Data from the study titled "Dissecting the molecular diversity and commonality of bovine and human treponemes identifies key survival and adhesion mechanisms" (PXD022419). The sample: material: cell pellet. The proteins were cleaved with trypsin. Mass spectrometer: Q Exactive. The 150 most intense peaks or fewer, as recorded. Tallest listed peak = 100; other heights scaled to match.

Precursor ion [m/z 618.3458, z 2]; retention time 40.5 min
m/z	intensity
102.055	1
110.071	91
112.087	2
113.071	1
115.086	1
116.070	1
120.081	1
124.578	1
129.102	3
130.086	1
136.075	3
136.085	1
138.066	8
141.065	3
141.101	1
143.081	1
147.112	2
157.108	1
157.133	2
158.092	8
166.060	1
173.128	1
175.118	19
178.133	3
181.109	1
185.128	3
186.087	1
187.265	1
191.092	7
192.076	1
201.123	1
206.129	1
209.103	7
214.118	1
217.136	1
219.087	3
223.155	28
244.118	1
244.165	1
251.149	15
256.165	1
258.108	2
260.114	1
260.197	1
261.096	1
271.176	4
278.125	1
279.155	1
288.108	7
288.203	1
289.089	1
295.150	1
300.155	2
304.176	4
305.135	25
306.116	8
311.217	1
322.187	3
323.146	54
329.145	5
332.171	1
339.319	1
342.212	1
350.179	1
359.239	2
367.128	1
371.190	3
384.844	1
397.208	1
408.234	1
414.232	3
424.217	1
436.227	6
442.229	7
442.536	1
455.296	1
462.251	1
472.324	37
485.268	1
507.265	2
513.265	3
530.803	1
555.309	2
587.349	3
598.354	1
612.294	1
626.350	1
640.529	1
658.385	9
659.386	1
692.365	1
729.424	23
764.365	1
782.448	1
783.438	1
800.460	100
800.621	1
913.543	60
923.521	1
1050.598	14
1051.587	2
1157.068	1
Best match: NAHIAAADLALR - 99%
Elemental formula: C53H90N18O16
Intensity explained: 85%
Cleavages seen: 10 of 11
Source protein: ArgE/DapE family peptidase (HMPREF9195_02074, A0AA87TE75)
Position in protein: 228-239
Order taken from the database: N1-A2
Fragment ions: 110.07 (immonium H), 112.09 (immonium R-NH3), 115.09 (internal AA-CO), 143.08 (internal AA), 157.11 (y1-H2O), 157.13 (internal IA-CO), 158.09 (a2), 175.12 (y1), 181.11 (internal AH-CO), 185.13 (internal IA), 186.09 (b2), 209.10 (internal AH), 214.12 (internal AAA), 223.16 (internal HI-CO), 251.15 (internal HI), 256.17 (internal IAA), 258.11 (internal AAD), 271.18 (y2-NH3), 288.20 (y2), 295.15 (a3), 300.16 (internal ADL), 305.14 (b3-H2O), 306.12 (b3-NH3), 322.19 (internal AHI), 323.15 (b3), 329.15 (internal AAAD), 342.21 (y3-NH3), 359.24 (y3), 371.19 (internal AADL), 408.23 (a4), 436.23 (b4), 455.30 (y4-NH3), 472.32 (y4), 507.27 (b5), 587.35 (y5), 658.39 (y6), 659.39 (y6 13C), 729.42 (y7), 764.37 (b8), 782.45 (y8-H2O), 783.44 (y8-NH3), 800.46 (y8), 913.54 (y9), 1050.60 (y10)